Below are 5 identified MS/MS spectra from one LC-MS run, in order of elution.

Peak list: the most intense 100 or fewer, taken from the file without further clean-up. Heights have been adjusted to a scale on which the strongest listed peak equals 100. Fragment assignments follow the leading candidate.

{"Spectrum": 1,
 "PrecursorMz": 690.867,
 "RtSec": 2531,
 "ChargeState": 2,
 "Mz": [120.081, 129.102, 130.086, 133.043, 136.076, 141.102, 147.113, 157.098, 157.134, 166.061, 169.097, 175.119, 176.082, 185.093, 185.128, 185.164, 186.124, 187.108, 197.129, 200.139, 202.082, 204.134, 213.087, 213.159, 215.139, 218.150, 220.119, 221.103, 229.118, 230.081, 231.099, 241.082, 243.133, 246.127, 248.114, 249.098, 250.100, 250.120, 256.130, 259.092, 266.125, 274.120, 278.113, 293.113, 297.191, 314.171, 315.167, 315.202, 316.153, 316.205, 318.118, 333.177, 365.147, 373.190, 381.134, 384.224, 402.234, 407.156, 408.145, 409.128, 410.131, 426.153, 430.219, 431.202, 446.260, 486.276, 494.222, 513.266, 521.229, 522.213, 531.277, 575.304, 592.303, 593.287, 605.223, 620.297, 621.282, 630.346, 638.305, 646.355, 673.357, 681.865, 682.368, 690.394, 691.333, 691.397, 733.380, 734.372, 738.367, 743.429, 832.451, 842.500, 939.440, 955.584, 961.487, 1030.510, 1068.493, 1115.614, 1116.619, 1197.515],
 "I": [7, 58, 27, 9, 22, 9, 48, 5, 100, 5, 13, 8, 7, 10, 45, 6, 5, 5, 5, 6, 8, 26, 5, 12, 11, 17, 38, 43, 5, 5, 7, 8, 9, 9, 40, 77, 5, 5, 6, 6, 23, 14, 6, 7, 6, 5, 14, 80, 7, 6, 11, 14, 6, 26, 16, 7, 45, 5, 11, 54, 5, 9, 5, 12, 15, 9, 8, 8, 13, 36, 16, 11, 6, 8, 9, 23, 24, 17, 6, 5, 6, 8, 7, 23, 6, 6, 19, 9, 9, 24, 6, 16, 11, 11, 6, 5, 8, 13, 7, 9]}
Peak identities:
147.113 y1 +K
218.150 y2 +A
315.202 y3 +P
402.234 y4 +S
531.277 y5 +E
630.346 y6 +V
743.429 y7 +I
842.500 y8 +V
955.584 y9 +L
1115.614 y10 +C(cam)
266.125 b2 +QH
426.153 b3 +C(cam)
638.305 b5 +LV
129.102 y1-H2O
130.086 y1-NH3
200.139 y2-H2O
297.191 y3-H2O
384.224 y4-H2O
513.266 y5-H2O
248.114 b2-H2O
249.098 b2-NH3
408.145 b3-H2O
409.128 b3-NH3
521.229 b4-H2O
522.213 b4-NH3
620.297 b5-H2O
621.282 b5-NH3
733.380 b6-H2O
734.372 b6-NH3
832.451 b7-H2O
961.487 b8-H2O
681.865 parent-H2O^2
141.102 int PA-CO
157.098 int SP-CO
169.097 int PA
185.093 int SP
185.164 int LV-CO
213.159 int LV
229.118 int VE
246.127 int C(cam)L-CO
256.130 int SPA
274.120 int C(cam)L
373.190 int C(cam)LV
486.276 int C(cam)LVI
133.043 imm. C(cam)
250.100 b2-NH3 isotope
316.205 y3 isotope
410.131 b3-NH3 isotope
682.368 parent-H2O^2 isotope
1116.619 y10 isotope
Leading candidate: QHC(cam)LVIVESPAK [secure, 99%]
Chemical formula: C60H101N17O18S
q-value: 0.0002

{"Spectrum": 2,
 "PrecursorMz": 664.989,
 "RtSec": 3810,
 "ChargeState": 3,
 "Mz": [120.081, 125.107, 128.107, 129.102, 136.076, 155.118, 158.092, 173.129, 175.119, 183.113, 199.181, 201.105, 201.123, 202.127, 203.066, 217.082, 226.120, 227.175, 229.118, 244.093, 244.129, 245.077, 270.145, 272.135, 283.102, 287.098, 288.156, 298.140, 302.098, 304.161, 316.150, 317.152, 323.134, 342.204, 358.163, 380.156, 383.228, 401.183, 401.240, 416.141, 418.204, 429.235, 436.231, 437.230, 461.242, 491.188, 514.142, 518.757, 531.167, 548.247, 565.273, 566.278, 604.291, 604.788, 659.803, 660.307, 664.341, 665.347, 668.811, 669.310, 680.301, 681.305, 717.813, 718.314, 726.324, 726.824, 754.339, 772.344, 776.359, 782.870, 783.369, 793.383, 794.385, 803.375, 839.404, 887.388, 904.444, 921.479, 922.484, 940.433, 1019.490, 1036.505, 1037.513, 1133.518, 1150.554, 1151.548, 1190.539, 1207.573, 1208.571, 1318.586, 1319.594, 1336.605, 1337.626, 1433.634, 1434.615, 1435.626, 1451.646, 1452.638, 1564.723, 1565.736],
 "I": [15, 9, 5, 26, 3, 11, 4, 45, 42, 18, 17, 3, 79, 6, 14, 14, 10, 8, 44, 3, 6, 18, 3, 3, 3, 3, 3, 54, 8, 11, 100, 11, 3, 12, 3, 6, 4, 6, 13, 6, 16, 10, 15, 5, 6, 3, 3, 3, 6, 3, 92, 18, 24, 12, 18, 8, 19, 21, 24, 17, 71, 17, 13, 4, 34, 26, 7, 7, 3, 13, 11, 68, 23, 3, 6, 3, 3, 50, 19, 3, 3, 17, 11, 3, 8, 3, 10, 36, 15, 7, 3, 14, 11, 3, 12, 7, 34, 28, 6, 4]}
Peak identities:
175.119 y1 +R
304.161 y2 +E
418.204 y3 +N
565.273 y4 +F
680.301 y5 +D
793.383 y6 +L
921.479 y7 +K
461.242 y7^2
1036.505 y8 +D
518.757 y8^2
1150.554 y9 +N
1207.573 y10 +G
604.291 y10^2
1336.605 y11 +E
668.811 y11^2
1451.646 y12 +D
726.324 y12^2
1564.723 y13 +I
782.870 y13^2
839.404 y14^2 +L
940.433 y16^2 +SD
201.123 b2 +LS
316.150 b3 +D
429.235 b4 +L
158.092 y1-NH3
548.247 y4-NH3
776.359 y6-NH3
1133.518 y9-NH3
1190.539 y10-NH3
659.803 y11-H2O^2
1433.634 y12-H2O
1434.615 y12-NH3
717.813 y12-NH3^2
183.113 b2-H2O
298.140 b3-H2O
173.129 a2
288.156 a3
401.240 a4
199.181 int LI-CO
203.066 int SD
217.082 int DE-CO
227.175 int LI
229.118 int DL
244.093 int NE
244.129 int DK
245.077 int DE
287.098 int GND
302.098 int DEG
342.204 int DLI
358.163 int IDE
416.141 int DEGN
120.081 imm. F
202.127 b2 isotope
317.152 b3 isotope
566.278 y4 isotope
604.788 y10^2 isotope
660.307 y11-H2O^2 isotope
669.310 y11^2 isotope
681.305 y5 isotope
718.314 y12-NH3^2 isotope
726.824 y12^2 isotope
783.369 y13^2 isotope
794.385 y6 isotope
922.484 y7 isotope
1037.513 y8 isotope
1151.548 y9 isotope
1208.571 y10 isotope
1435.626 y12-NH3 isotope
1452.638 y12 isotope
1565.736 y13 isotope
Leading candidate: LSDLIDEGNDKLDFNER [secure, 99%]
Chemical formula: C84H133N23O33
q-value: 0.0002

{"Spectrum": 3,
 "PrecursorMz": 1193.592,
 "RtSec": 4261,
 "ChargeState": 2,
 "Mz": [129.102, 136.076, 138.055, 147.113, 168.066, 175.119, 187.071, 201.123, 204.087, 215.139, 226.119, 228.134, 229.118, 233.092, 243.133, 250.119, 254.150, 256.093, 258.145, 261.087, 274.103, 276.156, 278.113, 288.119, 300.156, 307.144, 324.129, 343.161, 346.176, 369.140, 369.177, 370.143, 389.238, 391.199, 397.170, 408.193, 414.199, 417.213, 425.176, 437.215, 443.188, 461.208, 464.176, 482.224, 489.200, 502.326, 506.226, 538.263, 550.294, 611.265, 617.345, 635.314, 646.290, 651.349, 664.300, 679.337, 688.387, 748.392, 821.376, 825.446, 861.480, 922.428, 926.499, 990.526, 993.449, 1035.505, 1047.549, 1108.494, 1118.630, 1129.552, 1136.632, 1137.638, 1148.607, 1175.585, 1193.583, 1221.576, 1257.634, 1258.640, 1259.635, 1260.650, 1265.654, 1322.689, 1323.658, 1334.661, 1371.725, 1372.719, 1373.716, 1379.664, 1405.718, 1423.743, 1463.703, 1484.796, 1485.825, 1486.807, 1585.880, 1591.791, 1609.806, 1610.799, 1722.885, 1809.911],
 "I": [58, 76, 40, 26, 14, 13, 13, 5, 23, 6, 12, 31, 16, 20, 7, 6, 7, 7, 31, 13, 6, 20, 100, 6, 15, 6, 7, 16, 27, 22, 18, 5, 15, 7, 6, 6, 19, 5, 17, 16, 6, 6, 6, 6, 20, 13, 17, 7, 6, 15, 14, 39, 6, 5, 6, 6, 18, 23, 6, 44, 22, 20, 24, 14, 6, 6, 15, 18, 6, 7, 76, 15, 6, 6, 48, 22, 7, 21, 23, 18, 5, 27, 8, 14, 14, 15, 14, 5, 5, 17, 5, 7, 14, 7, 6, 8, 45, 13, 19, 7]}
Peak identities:
147.113 y1 +K
276.156 y2 +E
389.238 y3 +I
502.326 y4 +I
617.345 y5 +D
688.387 y6 +A
825.446 y7 +H
926.499 y8 +T
1136.632 y10 +PL
1265.654 y11 +E
1322.689 y12 +G
1423.743 y13 +T
1609.806 y15 +GE
1722.885 y16 +L
1809.911 y17 +S
278.113 b2 +YN
391.199 b3 +L
506.226 b4 +D
664.300 b6 +AS
129.102 y1-H2O
258.145 y2-H2O
1118.630 y10-H2O
1405.718 y13-H2O
1591.791 y15-H2O
261.087 b2-NH3
489.200 b4-NH3
646.290 b6-H2O
250.119 a2
187.071 int DA
201.123 int SL
215.139 int LT
228.134 int NL
229.118 int LD
243.133 int IE
256.093 int DAS-H2O
274.103 int DAS
288.119 int GET
300.156 int LDA
324.129 int HAD
343.161 int NLD
414.199 int NLDA
425.176 int THAD
437.215 int HADI
635.314 int PLTHAD
136.076 imm. Y
1137.638 y10 isotope
1610.799 y15 isotope
Leading candidate: YNLDASLGETGEPLTHADIIEK [secure, 99%]
Chemical formula: C104H164N26O38
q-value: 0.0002

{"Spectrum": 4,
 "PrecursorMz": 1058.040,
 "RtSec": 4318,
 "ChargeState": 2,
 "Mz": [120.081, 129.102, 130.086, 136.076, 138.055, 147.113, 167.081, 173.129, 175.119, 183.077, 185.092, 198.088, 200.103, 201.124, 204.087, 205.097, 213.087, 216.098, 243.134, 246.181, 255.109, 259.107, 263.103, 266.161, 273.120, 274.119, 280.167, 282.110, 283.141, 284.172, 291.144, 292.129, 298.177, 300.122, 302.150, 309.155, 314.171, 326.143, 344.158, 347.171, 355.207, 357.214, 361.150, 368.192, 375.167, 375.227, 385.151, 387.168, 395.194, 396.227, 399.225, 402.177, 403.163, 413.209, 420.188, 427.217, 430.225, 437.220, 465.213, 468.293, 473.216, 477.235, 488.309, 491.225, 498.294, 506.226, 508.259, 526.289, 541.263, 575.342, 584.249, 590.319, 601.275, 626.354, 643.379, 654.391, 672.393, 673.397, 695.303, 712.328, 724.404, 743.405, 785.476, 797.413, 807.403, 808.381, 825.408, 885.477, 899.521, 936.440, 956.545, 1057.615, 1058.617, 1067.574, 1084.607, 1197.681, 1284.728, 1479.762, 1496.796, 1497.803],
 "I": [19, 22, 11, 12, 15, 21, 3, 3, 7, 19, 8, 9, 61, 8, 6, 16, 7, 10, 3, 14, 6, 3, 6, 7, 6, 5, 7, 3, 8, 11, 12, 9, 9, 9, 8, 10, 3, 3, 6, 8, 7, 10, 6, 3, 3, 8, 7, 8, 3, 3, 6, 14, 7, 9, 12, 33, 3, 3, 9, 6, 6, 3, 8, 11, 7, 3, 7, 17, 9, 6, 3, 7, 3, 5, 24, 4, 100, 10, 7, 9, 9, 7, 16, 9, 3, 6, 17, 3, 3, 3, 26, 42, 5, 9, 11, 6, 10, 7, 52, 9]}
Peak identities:
147.113 y1 +K
246.181 y2 +V
375.227 y3 +E
488.309 y4 +L
575.342 y5 +S
672.393 y6 +P
785.476 y7 +L
899.521 y8 +N
956.545 y9 +G
1084.607 y10 +Q
1197.681 y11 +L
1284.728 y12 +S
1496.796 y14 +PD
200.103 b2 +AQ
347.171 b3 +F
491.225 b5 +GS
129.102 y1-H2O
130.086 y1-NH3
357.214 y3-H2O
1067.574 y10-NH3
1479.762 y14-NH3
183.077 b2-NH3
387.168 b4-NH3
473.216 b5-H2O
601.275 b6-H2O
167.081 int PS-H2O
173.129 int SL-CO
185.092 int PS
198.088 int SQ-H2O
201.124 int SL
205.097 int FG
213.087 int PD
216.098 int SQ
243.134 int LE
255.109 int GSQ-H2O
273.120 int GSQ
274.119 int FGS-H2O
280.167 int LPS-H2O
292.129 int FGS
298.177 int LPS
420.188 int QFGS
427.217 int PSLE
526.289 int PSLEV
541.263 int PDSLQ
120.081 imm. F
673.397 y6 isotope
1497.803 y14 isotope
Leading candidate: AQFGSQPDSLQGNLPSLEVK [secure, 99%]
Chemical formula: C92H147N25O32
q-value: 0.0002

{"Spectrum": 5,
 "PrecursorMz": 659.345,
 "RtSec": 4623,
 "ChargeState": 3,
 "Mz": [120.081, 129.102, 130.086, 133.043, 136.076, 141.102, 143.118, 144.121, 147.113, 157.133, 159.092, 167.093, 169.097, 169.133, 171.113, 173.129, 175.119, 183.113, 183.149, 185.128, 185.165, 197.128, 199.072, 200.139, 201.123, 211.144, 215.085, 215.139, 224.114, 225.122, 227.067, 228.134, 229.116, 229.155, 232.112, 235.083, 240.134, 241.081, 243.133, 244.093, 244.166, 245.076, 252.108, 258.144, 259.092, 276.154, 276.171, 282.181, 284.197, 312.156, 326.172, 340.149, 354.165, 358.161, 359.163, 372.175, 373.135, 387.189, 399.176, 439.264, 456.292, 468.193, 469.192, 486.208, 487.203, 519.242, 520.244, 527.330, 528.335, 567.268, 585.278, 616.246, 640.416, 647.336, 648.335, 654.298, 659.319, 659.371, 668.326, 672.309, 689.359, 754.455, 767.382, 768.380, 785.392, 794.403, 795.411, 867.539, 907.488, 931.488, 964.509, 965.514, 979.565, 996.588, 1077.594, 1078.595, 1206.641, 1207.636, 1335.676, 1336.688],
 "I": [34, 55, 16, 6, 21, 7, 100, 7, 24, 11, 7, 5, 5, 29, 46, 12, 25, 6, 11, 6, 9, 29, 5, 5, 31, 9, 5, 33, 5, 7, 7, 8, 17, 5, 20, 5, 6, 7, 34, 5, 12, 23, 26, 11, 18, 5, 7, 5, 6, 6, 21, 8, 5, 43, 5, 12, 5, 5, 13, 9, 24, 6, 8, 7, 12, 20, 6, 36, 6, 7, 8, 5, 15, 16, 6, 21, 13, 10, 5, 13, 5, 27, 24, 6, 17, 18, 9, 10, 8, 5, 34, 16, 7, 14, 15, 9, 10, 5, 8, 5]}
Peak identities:
147.113 y1 +K
276.154 y2 +E
519.242 y4 +NE
647.336 y5 +K
794.403 y6 +F
907.488 y7 +L
964.509 y8 +G
1077.594 y9 +L
1206.641 y10 +E
1335.676 y11 +E
171.113 b2 +AV
284.197 b3 +I
129.102 y1-H2O
130.086 y1-NH3
258.144 y2-H2O
387.189 y3-H2O
143.118 a2
340.149 int IED-H2O
354.165 int LEE-H2O
358.161 int IED
372.175 int LEE
373.135 int NEE
487.203 int EDLE
120.081 imm. F
144.121 a2 isotope
359.163 int IED isotope
520.244 y4 isotope
648.335 y5 isotope
795.411 y6 isotope
965.514 y8 isotope
1078.595 y9 isotope
1207.636 y10 isotope
1336.688 y11 isotope
Leading candidate: AVIEDLEELGLFKNEEK [secure, 99%]
Chemical formula: C88H142N20O31
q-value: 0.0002

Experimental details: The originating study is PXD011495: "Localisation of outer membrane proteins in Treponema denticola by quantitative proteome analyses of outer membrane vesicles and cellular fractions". The biological source of the sample is Treponema denticola ATCC 35405. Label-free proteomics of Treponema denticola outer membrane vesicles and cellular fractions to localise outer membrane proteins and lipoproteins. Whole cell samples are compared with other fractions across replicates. Sample conditions: strain: ATCC 35405. Protein cleavage by trypsin. For these measurements the instrument was Q Exactive.